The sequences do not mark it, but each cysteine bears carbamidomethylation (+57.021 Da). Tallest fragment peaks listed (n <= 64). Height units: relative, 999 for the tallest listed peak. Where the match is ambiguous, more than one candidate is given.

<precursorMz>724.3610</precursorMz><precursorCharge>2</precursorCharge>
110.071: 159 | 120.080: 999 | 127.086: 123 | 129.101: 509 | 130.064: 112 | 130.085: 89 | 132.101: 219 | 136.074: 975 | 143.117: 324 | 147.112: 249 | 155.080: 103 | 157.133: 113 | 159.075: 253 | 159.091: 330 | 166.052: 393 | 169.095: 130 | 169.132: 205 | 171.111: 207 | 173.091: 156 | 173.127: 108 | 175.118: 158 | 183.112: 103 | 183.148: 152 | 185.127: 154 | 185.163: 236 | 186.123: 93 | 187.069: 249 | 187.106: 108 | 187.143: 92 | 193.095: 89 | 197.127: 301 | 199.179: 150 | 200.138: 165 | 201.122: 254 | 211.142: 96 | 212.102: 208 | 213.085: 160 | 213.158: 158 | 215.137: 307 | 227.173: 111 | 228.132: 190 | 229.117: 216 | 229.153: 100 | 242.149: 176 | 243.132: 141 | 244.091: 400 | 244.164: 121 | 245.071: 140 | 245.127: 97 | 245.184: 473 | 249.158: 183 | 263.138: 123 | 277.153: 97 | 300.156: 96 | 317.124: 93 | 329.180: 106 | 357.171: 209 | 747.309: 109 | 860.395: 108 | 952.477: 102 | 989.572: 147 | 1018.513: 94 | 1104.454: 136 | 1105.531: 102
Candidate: DAGLSTSDIDEVIL (confidence 99%)
PTMs: none | Molecular formula: C61H102N14O26 | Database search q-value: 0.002 | Precursor neutral mass: 1446.707 Da | Specificity: one end was not made by the enzyme | Order not fixed by the main ion series: D1-A2, S5-D8, D10-E11
Ion assignments:
132.10  y1
245.18  y2
187.07  b2
244.09  b3
357.17  b4
747.31  b8
860.40  b9
1104.45  b11
227.17  y2-18
159.08  a2
329.18  a4

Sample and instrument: Experimental condition: organism: human gut metagenome; material: feces (ex vivo cultured gut microbiota). The peptides come from proteins digested with trypsin. Spectra were recorded on Orbitrap Exploris 480 using HCD fragmentation.